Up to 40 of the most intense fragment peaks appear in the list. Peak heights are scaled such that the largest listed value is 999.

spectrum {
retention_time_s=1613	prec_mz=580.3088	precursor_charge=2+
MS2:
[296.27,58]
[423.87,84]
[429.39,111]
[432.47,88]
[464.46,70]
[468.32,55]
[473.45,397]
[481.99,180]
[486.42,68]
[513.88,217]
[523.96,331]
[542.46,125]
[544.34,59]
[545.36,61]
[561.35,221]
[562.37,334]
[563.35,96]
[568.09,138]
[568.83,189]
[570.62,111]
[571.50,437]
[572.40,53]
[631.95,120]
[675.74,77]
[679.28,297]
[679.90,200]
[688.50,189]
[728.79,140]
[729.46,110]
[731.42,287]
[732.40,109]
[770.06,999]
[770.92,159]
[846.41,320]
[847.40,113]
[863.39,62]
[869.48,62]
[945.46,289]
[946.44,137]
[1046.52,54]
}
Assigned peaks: [(296.27, "b3-18"), (423.87, "y7^2+"), (429.39, "b4"), (464.46, "y8-18^2+"), (468.32, "b5-18"), (473.45, "y8^2+"), (486.42, "b5"), (523.96, "y9^2+"), (544.34, "y4-17"), (561.35, "y4"), (571.50, "p-18^2+"), (731.42, "y6"), (732.40, "y6 isotope"), (846.41, "y7"), (847.40, "y7 isotope"), (945.46, "y8"), (946.44, "y8 isotope"), (1046.52, "y9")]
Candidates, best first:
* ITVDGIYNHK (confident)
Modifications: none; Matched intensity: 44%; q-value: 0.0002; Residues whose order the peaks leave open: Y7-K10

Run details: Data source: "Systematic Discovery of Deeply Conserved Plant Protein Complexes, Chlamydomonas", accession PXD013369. Derived from Chlamydomonas reinhardtii. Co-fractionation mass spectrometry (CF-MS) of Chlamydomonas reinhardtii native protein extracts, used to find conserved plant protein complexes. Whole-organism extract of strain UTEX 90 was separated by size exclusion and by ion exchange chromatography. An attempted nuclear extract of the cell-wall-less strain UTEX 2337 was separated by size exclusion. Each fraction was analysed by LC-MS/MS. Cleaved with trypsin. Precursor fragmentation: CID. Fragments were measured at unit resolution, so match them within 0.5 m/z.